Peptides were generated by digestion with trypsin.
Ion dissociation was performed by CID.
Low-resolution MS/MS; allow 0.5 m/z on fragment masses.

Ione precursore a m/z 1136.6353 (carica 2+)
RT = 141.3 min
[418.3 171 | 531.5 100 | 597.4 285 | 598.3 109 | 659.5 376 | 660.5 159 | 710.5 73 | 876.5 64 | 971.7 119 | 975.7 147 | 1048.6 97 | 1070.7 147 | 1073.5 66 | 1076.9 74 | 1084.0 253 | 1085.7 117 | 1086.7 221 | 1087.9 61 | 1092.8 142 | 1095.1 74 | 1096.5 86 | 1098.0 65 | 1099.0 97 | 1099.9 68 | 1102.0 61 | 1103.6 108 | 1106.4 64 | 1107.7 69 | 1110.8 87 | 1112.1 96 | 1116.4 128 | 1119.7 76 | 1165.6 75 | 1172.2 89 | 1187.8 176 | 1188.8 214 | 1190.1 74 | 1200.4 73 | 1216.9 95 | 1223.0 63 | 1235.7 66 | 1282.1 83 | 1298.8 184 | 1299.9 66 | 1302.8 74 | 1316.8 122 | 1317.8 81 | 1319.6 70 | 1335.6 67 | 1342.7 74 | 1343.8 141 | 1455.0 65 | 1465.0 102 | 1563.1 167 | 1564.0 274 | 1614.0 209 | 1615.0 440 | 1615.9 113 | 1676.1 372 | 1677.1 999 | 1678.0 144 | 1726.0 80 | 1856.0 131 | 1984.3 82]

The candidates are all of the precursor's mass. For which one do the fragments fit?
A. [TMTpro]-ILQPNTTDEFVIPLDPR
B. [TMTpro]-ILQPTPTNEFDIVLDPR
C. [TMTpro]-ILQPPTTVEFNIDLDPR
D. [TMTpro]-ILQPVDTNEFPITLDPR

A. Tally of matched b and y ions: 13 for A, 6 for B, 5 for C and 6 for D.

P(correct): 99%
Peaks accounted for: 597.4 y(5), 710.5 y(6), 1085.7 y(9), 1614.0 y(14), 418.3 b(1), 531.5 b(2), 659.5 b(3), 971.7 b(6), 1187.8 b(8), 1316.8 b(9), 1563.1 b(11), 1676.1 b(12), 1298.8 b(9)-H2O, 1984.3 b(15)-NH3, 598.3 y(5) 13C, 660.5 b(3) 13C, 1317.8 b(9) 13C